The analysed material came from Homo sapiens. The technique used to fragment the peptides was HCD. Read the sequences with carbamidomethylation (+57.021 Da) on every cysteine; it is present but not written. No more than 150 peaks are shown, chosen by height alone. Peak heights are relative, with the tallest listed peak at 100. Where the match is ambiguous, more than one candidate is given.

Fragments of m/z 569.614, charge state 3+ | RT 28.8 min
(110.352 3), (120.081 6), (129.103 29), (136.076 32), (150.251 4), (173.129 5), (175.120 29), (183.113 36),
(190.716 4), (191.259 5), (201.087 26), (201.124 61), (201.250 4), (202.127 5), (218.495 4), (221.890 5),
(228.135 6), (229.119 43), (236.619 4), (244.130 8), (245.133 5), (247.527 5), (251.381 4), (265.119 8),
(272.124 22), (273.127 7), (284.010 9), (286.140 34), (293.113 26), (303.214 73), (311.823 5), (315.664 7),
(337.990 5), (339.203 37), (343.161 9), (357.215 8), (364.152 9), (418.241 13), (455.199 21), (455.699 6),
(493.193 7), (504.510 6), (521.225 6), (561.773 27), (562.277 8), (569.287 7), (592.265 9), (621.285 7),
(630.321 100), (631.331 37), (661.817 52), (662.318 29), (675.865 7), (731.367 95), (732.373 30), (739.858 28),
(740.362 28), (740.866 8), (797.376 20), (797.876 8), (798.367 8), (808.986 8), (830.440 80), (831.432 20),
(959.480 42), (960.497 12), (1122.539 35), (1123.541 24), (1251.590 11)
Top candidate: LDGVAEYEVTPDDKR (confidence 0.99)
Chemical formula: C73H115N19O28
Calculated monoisotopic mass: 1705.8159 Da
Explained intensity: 76%
Backbone bonds with an ion: 13 of 14
From protein: G protein-coupled receptor kinase 6 (GRK6, P43250)
Position in protein: 84-98
Stretches of unproven order: P11-D12
Fragment matches: 136.076 imm(Y), 175.120 y1+, 201.087 int(AE), 201.124 a2+, 202.127 a2+ M+1, 228.135 int(GVA), 229.119 b2+, 244.130 int(DK), 265.119 int(EY-CO), 272.124 int(DGV), 273.127 int(DGV) M+1, 286.140 b3+, 293.113 int(EY), 303.214 y2+, 315.664 y5++, 343.161 int(DGVA), 364.152 int(AEY), 418.241 y3+, 493.193 int(AEYE), 521.225 int(EYEV), 561.773 y9++, 562.277 y9++ M+1, 630.321 y5+, 661.817 y11++, 662.318 y11++ M+1, 731.367 y6+, 732.373 y6+ M+1, 739.858 y13++, 740.362 y13++ M+1, 740.866 y13++ M+2, 797.376 y14++, 797.876 y14++ M+1, 830.440 y7+, 959.480 y8+, 1122.539 y9+, 1123.541 y9+ M+1, 1251.590 y10+